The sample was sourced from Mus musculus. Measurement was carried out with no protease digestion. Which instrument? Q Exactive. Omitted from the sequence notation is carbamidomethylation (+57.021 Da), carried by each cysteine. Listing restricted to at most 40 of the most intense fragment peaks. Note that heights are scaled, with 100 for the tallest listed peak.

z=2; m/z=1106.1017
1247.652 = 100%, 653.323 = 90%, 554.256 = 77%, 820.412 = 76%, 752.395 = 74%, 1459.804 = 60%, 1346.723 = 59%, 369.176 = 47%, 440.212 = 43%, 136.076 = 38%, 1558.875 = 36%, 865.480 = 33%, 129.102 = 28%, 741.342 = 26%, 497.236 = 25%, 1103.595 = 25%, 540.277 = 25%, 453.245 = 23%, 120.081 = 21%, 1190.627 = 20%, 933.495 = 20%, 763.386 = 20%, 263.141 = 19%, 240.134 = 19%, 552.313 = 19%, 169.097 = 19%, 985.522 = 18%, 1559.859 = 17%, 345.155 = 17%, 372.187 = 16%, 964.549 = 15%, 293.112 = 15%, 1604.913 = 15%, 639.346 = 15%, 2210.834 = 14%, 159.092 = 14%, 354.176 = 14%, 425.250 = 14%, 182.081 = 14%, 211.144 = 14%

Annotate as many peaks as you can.
y2	263.14
y6	763.39
y7	820.41
y8	933.50
y10	1103.60
y11	1190.63
y12	1247.65
y13	1346.72
y14	1459.80
y15	1558.88
b4	369.18
b5	440.21
b6	497.24
b7	554.26
b8	653.32
b9	752.40
b10	865.48
b11	964.55
b18	1604.91
int PA	169.10
int PAA	240.13
int SWA	345.16
int PAAGG	354.18
int PAAGGV	453.25
Imm-W	159.09

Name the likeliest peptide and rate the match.
[Acetyl]-ASPAAGGVVIVGSGLIGRSWAML
Assignment confidence: 0.99
Alternative assignments: none close